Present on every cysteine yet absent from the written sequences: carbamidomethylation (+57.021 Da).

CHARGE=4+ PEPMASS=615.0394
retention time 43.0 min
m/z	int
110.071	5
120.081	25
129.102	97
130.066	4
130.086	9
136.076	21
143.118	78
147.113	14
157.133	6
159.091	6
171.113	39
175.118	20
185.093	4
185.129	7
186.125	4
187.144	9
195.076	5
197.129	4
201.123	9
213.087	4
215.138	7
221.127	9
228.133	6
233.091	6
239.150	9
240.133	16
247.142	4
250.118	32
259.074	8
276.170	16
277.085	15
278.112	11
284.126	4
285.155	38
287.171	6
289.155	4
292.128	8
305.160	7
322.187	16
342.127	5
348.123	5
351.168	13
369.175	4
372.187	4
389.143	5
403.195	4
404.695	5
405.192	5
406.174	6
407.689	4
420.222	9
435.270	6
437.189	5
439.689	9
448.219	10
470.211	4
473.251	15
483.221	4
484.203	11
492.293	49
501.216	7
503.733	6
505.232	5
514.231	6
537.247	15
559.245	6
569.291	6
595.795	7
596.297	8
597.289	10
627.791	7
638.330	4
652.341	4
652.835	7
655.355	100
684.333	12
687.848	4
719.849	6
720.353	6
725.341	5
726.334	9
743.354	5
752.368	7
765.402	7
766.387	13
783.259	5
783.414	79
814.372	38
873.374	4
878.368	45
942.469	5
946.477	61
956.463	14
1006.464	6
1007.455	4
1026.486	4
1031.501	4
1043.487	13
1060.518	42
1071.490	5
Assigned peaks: 120.081 b2-18^2, 129.102 y1-18, 130.086 y1-17, 147.113 y1, 159.091 W immonium, 185.093 b3-17^2, 239.150 b2-18, 240.133 b2-17, 287.171 y3-64, 342.127 PED internal, 348.123 M[+15.9949]EA internal, 351.168 y3, 369.175 b3-17, 372.187 b6^2, 407.689 y7-64^2, 437.189 b7-17^2, 439.689 y7^2, 473.251 y4-64, 483.221 b4-18, 484.203 b4-17, 501.216 b8-18^2, 503.733 y8^2, 537.247 y4, 595.795 y10-64^2, 596.297 b5-18, 597.289 b5-17, 627.791 y10^2, 684.333 y11^2, 719.849 y12^2, 720.353 y12^2 M+1, 725.341 b6-18, 726.334 b12^2, 743.354 b6, 814.372 y7-64, 873.374 b7-17, 878.368 y7, 942.469 y8-64, 1006.464 y8
Proposed peptides:
- QKEDLEM[+15.9949]EALTFKPEDWGM[+15.9949]K (prob. 0.90)
Theoretical neutral mass: 2456.1240 Da | Matched intensity: 34% | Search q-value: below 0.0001 | Observed mass: 2456.128 Da | Stretches of unproven order: Q1-E6, M7-E8, T11-F12, P14-D16, G18-M19

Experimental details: Protease used: trypsin. Run on Q Exactive, fragmented with HCD.